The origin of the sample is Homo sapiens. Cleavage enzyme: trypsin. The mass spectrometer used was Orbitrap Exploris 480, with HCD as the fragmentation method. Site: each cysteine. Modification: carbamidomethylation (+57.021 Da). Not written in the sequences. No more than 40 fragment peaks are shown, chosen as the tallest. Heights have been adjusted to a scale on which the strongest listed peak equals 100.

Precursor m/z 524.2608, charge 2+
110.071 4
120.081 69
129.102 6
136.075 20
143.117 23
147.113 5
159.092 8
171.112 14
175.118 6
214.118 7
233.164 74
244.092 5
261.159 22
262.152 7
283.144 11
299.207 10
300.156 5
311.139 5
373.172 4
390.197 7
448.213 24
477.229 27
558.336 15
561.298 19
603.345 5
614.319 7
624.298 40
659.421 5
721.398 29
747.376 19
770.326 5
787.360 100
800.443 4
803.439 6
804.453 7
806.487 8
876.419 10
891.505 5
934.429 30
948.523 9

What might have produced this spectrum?
LFYFSNEK (99%)

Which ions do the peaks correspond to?
immonium F at 120.08, y1-H2O at 129.10, immonium Y at 136.08, y1 at 147.11, a2 at 233.16, int. NE at 244.09, b2 at 261.16, int. FY-CO at 283.14, int. FY at 311.14, y3-NH3 at 373.17, y3 at 390.20, y4 at 477.23, y5 at 624.30, y6 at 787.36, y7 at 934.43

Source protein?
Translocating chain-associated membrane protein 1 (TRAM1, Q15629), residues 238 to 245.

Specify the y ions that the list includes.
y1, y3, y4, y5, y6 and y7.

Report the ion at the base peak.
The signal at m/z 787.360 corresponds to y6, namely the last 6 residues (YFSNEK), charge 1+.